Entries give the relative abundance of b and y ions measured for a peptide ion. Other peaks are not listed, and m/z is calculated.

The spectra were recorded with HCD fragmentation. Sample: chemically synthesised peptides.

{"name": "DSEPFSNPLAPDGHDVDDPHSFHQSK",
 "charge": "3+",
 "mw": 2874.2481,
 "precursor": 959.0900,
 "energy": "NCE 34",
 "ions": {"967.474": [1000, "y8"], "909.396": [351, "y16 2+"], "1049.983": [281, "y19 2+"], "733.363": [218, "y6"], "499.262": [196, "y4"], "944.914": [193, "y17 2+"], "803.356": [170, "y14 2+"], "1817.784": [164, "y16"], "1082.501": [129, "y9"], "484.241": [127, "y8 2+"], "362.203": [107, "y3"], "1197.528": [89, "y10"], "203.066": [84, "b2"], "870.422": [82, "y7"], "646.331": [81, "y5"], "1411.624": [78, "y12"], "1296.597": [77, "y11"], "1605.704": [59, "y14"], "234.145": [52, "y2"], "332.109": [39, "b3"], "860.869": [37, "y15 2+"], "576.230": [31, "b5"], "706.315": [25, "y12 2+"], "147.113": [23, "y1"]}}

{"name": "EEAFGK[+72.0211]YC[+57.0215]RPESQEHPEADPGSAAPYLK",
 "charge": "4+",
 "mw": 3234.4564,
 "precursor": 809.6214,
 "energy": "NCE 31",
 "ions": {"903.493": [1000, "y9"], "520.313": [780, "y4"], "330.130": [482, "b3"], "259.092": [476, "b2"], "147.113": [370, "y1"], "920.429": [308, "y24 3+"], "260.197": [240, "y2"], "452.250": [240, "y9 2+"], "658.330": [238, "y13 2+"], "727.019": [233, "y20 3+"], "716.309": [223, "b17 3+"], "1315.653": [213, "y13"], "963.447": [182, "y18 2+"], "375.213": [146, "y7 2+"], "1011.974": [141, "y19 2+"], "591.350": [116, "y5"], "1018.520": [113, "y10"], "827.862": [112, "b13 2+"], "726.859": [112, "y14 2+"], "673.295": [107, "b16 3+"], "662.387": [106, "y6"], "806.441": [96, "y8"], "810.682": [92, "b20 3+"], "1089.557": [88, "y11"], "423.260": [83, "y3"], "749.419": [81, "y7"], "855.410": [79, "y16 2+"], "1009.439": [35, "b16 2+"], "545.282": [26, "y11 2+"], "477.198": [26, "b4"], "260.660": [23, "y4 2+"], "969.452": [22, "y25 3+"], "1030.458": [12, "b27 3+"], "938.408": [10, "b25 3+"]}}

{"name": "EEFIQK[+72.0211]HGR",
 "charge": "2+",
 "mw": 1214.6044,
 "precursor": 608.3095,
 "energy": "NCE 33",
 "ions": {"697.374": [1000, "y5"], "569.315": [568, "y4"], "259.092": [531, "b2"], "810.458": [485, "y6"], "369.199": [480, "y3"], "957.526": [465, "y7"], "232.140": [313, "y2"], "479.267": [309, "y7 2+"], "406.161": [256, "b3"], "175.119": [237, "y1"], "405.733": [166, "y6 2+"], "349.191": [60, "y5 2+"], "519.245": [32, "b4"], "543.788": [22, "y8 2+"], "1086.569": [21, "y8"], "847.420": [18, "b6"], "1041.500": [17, "b8"], "984.479": [16, "b7"]}}

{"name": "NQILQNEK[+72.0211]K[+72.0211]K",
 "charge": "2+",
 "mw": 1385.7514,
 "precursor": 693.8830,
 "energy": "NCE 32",
 "ions": {"243.109": [1000, "b2"], "1031.573": [389, "y7"], "356.193": [362, "b3"], "918.489": [217, "y6"], "1144.657": [212, "y8"], "790.430": [180, "y5"], "347.229": [99, "y2"], "147.113": [96, "y1"], "547.345": [95, "y3"], "469.277": [52, "b4"], "1040.537": [11, "b8"]}}